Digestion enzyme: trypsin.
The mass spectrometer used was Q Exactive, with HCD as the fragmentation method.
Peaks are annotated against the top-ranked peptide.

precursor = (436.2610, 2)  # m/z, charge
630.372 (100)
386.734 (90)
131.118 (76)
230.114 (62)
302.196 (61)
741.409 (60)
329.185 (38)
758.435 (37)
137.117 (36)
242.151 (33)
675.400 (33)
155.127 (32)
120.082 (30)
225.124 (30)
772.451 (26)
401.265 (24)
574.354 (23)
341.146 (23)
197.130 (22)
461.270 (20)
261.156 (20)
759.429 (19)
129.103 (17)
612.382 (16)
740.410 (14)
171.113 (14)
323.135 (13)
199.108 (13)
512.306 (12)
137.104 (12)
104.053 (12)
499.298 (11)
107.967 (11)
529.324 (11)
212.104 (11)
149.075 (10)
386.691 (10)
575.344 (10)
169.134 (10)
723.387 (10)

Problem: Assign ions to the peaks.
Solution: 155.13 [y1]; 302.20 [y2]; 401.27 [y3]; 529.32 [y4]; 630.37 [y5]; 758.44 [y6]; 242.15 [b2]; 137.12 [y1-H2O]; 741.41 [y6-NH3]; 225.12 [b2-NH3]; 212.10 [int. QT-H2O]; 230.11 [int. QT]; 329.19 [int. TQV]; 120.08 [imm(F)]

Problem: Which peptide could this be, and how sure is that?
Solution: LQTQVFK[Label:13C(6)15N(2)]
How sure: almost certain

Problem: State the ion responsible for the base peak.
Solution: At m/z 630.372 the ion is y5, which denotes the last 5 residues (TQVFK), charge 1+.

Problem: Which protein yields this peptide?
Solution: Small ribosomal subunit protein uS4 (RPS9, P46781), residues 110 to 116.

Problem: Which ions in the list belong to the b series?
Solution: b2.